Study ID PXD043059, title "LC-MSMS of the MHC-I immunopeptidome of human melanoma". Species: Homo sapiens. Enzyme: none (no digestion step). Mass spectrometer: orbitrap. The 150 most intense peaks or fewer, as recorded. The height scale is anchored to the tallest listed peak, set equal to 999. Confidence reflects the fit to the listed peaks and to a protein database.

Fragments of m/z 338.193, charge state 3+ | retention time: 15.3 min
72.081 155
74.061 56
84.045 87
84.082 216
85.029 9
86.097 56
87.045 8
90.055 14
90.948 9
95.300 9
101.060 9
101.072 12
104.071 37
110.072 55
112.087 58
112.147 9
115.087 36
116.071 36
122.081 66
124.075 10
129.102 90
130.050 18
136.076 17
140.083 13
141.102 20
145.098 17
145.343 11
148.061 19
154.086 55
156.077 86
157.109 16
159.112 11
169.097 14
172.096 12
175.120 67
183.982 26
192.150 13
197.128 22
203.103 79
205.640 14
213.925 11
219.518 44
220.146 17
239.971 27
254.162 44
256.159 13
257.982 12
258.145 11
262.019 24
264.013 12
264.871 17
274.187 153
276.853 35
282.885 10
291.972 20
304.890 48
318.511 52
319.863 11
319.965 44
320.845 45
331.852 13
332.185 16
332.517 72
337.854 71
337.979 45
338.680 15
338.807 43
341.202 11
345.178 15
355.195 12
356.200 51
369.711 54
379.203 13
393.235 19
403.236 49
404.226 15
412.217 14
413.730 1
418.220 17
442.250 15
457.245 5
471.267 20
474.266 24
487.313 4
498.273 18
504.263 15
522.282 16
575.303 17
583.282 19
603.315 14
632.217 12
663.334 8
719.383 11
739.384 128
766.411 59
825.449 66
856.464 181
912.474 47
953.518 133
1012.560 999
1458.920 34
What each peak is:
  175.120 y1
  274.187 y2
  403.236 y3
  474.266 y4
  603.315 y5
  856.464 y7
  254.162 b2
  739.384 b6
  157.109 y1-H2O
  457.245 y4-NH3
  393.235 b3-NH3
  522.282 b4-NH3
  332.185 precursor-H2O^3+
  332.517 precursor-NH3^3+
  1012.560 precursor
  583.282 internal PREAE
  72.081 imm V
  84.045 imm E-H2O
  112.087 imm R-NH3
Peptide candidates:
1. RPREAEVR (prob. 99%)
Modifications: none
Calculated mass: 1011.5574 Da
Intensity explained: 46%
Cleavages seen: 7 of 7
Measured neutral mass: 1011.557 Da